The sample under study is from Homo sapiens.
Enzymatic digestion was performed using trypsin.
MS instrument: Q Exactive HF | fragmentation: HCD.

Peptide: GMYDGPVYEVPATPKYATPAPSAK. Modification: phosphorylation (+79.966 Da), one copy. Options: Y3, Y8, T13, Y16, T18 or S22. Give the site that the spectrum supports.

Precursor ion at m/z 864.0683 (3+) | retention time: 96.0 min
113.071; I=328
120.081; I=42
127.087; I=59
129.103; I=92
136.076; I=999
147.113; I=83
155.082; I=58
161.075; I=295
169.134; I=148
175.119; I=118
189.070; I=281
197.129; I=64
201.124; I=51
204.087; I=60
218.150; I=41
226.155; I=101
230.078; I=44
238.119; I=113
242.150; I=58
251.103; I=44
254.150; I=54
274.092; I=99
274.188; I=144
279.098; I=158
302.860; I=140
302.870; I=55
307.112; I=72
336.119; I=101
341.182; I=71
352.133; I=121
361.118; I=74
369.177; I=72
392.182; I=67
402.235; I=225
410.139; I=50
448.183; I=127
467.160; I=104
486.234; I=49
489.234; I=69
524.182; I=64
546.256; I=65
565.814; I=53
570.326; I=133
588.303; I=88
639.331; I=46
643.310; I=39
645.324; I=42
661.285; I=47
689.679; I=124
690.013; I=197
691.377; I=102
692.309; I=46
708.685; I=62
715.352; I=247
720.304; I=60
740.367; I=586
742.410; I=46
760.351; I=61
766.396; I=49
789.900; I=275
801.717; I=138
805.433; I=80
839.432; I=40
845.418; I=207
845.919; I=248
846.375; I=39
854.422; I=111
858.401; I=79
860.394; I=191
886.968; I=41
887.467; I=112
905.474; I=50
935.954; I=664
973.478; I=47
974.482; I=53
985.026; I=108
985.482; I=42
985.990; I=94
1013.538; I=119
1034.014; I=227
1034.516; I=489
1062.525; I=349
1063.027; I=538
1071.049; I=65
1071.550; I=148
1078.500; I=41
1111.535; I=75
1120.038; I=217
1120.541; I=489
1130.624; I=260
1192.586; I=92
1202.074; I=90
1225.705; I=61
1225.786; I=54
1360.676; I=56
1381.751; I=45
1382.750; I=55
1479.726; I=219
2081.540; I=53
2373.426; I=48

y11++ at 565.814, y9+ at 905.474 and y11+ at 1130.624 can be matched with the modification on T13, but not with it on Y16. A modification at T13 accounts for y14++ at 740.367, y15++ at 789.900 and y14+ at 1479.726, whereas one at Y8 does not. y11++ at 565.814, y9+ at 905.474 and y11+ at 1130.624 can be explained by T13 but not by T18. GMYDGPVYEVPAT(+79.97)PKYATPAPSAK, modified at T13.

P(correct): 0.99
Ions assigned: 127.087: internal GP-CO, 129.103: y1-H2O+, 136.076: imm. Y, 147.113: y1+, 155.082: internal GP, 161.075: a2+, 169.134: internal PV-CO, 189.070: b2+, 197.129: internal PV, 201.124: y2-NH3+, 218.150: y2+, 226.155: internal PK, 251.103: internal YD-CO, 254.150: internal GPV, 279.098: internal YD, 336.119: internal YDG, 341.182: internal ATPA, 352.133: b3+, 369.177: internal DGPV, 392.182: internal VYE, 402.235: y4+, 410.139: internal MYD, 467.160: b4+, 489.234: internal PVYE, 524.182: b5+, 565.814: y11++, 570.326: y6+, 588.303: internal PVYEV, 691.377: y14-H3PO4++, 692.309: a7+, 720.304: b7+, 740.367: y14++, 742.410: y8+, 789.900: y15++, 805.433: y16-H3PO4++, 845.418: y16-H2O++, 845.919: y16-H2O++ iso1, 854.422: y16++, 858.401: prec-NH3+++, 886.968: y17-H3PO4++, 887.467: y9-H2O+, 905.474: y9+, 935.954: y17++, 985.026: y19-H3PO4++, 985.482: y18++, 985.990: y18++ iso1, 1013.538: y20-H3PO4++, 1034.014: y19++, 1034.516: y19++ iso1, 1062.525: y20++, 1063.027: y20++ iso1, 1071.049: y21-H3PO4++, 1071.550: y21-H3PO4++ iso1, 1111.535: y21-NH3++, 1120.038: y21++, 1120.541: y21++ iso1, 1130.624: y11+, 1381.751: y14-H3PO4+, 1382.750: y14-H3PO4+ iso1, 1479.726: y14+